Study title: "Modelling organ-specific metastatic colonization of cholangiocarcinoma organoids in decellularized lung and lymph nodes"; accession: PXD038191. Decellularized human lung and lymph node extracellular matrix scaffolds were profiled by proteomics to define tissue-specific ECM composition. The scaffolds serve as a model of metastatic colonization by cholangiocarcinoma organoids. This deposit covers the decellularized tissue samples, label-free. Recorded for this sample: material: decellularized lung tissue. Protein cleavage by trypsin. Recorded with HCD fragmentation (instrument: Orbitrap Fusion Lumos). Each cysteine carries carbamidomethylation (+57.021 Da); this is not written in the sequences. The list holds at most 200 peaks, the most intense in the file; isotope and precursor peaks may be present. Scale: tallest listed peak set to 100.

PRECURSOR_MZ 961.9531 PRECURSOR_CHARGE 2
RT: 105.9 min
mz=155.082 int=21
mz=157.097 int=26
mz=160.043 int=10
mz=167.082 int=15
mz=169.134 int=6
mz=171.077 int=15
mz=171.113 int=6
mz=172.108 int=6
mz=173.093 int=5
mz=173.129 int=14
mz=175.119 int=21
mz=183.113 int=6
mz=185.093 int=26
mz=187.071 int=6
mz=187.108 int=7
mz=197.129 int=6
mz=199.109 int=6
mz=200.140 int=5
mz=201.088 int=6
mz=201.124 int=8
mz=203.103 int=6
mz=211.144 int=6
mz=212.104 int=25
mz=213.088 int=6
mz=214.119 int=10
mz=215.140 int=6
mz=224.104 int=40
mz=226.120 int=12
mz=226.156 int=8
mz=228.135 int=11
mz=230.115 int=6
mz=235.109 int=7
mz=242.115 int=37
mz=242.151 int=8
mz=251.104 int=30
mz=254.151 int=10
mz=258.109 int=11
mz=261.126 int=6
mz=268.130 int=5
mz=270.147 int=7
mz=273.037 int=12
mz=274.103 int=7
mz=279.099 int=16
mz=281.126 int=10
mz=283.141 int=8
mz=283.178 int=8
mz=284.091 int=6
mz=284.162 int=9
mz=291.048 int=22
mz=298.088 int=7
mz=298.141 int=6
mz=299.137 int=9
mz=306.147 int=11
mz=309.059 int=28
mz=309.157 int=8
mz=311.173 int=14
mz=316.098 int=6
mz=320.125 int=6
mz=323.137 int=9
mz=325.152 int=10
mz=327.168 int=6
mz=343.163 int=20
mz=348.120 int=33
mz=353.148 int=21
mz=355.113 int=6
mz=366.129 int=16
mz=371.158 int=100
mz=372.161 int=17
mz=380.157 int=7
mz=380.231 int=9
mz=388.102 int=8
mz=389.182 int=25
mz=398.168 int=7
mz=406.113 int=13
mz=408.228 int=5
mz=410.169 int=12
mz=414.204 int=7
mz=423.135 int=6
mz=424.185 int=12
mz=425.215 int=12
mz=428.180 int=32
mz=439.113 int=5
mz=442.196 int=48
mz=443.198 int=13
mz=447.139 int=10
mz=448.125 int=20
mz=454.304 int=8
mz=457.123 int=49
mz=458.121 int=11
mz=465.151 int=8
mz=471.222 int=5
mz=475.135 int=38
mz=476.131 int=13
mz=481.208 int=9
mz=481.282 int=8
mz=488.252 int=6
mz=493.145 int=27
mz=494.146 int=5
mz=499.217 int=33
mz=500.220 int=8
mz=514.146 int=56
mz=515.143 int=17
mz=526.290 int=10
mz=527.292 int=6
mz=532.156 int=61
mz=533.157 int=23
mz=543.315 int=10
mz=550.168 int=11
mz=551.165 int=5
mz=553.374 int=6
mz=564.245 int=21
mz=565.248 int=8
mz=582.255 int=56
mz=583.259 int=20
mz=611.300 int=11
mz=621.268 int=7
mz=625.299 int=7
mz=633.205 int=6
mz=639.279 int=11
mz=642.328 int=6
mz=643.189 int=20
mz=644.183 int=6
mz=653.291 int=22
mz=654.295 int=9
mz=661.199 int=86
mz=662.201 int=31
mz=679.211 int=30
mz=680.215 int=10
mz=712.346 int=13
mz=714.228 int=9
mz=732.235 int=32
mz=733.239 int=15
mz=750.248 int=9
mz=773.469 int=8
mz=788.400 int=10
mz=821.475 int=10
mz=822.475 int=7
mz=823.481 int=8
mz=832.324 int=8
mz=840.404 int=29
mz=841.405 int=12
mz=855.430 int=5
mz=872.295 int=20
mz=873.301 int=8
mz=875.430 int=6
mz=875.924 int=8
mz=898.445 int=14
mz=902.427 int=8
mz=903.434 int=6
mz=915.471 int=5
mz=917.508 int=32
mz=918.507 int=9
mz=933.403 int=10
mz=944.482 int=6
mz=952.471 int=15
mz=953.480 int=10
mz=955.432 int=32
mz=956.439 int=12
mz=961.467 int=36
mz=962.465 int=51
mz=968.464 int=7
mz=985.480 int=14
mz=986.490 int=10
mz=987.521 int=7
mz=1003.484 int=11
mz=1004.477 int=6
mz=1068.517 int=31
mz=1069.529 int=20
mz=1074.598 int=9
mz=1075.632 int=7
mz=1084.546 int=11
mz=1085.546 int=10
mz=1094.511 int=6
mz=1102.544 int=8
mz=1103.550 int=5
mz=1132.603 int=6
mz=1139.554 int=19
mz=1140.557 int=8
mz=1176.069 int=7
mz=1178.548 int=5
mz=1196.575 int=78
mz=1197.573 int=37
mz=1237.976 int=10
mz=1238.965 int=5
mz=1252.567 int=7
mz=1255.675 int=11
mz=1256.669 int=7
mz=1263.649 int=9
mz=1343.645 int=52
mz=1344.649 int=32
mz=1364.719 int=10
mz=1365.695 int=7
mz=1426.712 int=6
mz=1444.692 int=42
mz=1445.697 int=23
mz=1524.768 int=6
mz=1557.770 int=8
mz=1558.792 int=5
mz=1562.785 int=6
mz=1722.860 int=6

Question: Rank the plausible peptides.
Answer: DYSLTFGAIN[Deamidated]QTWSYR
Conf.: firm

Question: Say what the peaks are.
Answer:
175.119,y1
242.151,int(GAI)
251.104,a2
279.099,b2
306.147,int(TFG)
348.120,b3-H2O
366.129,b3
425.215,y3
611.300,y4
712.346,y5
840.404,y6
841.405,y6 13C
955.432,y7
956.439,y7 13C
1068.517,y8
1069.529,y8 13C
1139.554,y9
1140.557,y9 13C
1196.575,y10
1197.573,y10 13C
1343.645,y11
1344.649,y11 13C
1444.692,y12
1445.697,y12 13C
1557.770,y13

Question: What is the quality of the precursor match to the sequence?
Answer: Against the calculated m/z of 961.9496, the error is +3.6 ppm.

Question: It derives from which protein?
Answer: Nidogen-2 (NID2, Q14112), residues 684 to 699.